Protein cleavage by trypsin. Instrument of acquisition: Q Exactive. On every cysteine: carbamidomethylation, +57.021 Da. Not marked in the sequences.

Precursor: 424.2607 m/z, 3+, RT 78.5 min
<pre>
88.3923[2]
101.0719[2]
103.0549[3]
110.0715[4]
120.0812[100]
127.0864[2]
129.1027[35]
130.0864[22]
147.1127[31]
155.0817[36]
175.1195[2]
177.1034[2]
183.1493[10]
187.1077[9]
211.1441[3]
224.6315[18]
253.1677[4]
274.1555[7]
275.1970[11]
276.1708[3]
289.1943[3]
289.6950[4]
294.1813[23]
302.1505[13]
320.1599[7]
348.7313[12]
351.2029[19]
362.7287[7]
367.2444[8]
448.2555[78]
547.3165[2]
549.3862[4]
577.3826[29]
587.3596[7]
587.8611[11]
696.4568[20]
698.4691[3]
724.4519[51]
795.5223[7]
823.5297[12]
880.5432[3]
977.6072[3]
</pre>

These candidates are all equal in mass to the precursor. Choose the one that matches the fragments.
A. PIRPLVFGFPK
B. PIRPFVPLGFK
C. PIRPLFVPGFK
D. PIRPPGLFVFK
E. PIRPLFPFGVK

Answer: C
b and y ions matched in the spectrum: 10 for A, 7 for B, 12 for C, 6 for D and 9 for E.

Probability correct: 0.99
Explained peaks:
  120.08 imm F
  127.09 int PG-CO
  129.10 y1-H2O
  130.09 y1-NH3
  147.11 y1
  155.08 int PG
  175.12 b3-H2O^2
  183.15 a2
  211.14 b2
  224.63 y4^2
  276.17 y2-H2O
  289.19 b5^2
  294.18 y2
  302.15 int PGF
  351.20 y3
  362.73 b6^2
  367.24 b3
  448.26 y4
  549.39 a5
  577.38 b5
  587.36 y10^2
  696.46 a6
  724.45 b6